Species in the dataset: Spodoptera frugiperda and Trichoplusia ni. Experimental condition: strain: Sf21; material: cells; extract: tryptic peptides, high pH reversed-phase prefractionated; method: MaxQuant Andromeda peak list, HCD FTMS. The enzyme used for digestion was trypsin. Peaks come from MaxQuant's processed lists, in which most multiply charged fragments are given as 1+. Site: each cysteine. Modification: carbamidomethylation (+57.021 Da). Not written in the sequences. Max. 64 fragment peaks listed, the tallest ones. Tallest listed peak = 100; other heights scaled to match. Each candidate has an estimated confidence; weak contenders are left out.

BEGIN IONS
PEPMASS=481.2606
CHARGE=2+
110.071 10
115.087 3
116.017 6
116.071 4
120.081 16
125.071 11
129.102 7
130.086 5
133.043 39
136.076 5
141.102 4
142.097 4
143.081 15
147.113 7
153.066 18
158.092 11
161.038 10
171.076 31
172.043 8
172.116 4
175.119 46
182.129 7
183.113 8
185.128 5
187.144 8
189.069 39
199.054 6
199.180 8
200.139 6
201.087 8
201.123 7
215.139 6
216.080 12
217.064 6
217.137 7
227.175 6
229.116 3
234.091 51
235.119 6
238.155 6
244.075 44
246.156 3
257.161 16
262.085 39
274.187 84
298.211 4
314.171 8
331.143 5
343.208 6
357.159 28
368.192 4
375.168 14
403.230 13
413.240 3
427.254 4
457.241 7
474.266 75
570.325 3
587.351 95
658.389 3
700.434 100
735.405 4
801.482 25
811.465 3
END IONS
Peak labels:
133.04  a1
158.09  y1-NH3
175.12  y1
185.13  int. LA
187.14  int. TL-CO
199.18  int. LL-CO
201.09  int. AE
201.12  int. EV-CO
215.14  int. TL
227.18  int. LL
229.12  int. EV
234.09  a2
244.08  b2-H2O
257.16  y2-NH3
262.09  b2
274.19  y2
298.21  int. LLA
314.17  int. LAE
357.16  b3-H2O
375.17  b3
403.23  y3
413.24  int. LAEV
427.25  int. LLAE
457.24  y4-NH3
474.27  y4
570.33  y5-NH3
587.35  y5
700.43  y6
801.48  y7
Ranked matches:
1. CTLLAEVR [0.99]
Mods: only the fixed ones; Elemental formula: C40H72N12O13S; Precursor error: +0.4 ppm; Explained intensity: 72%; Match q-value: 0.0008; Residues the ladder does not order: none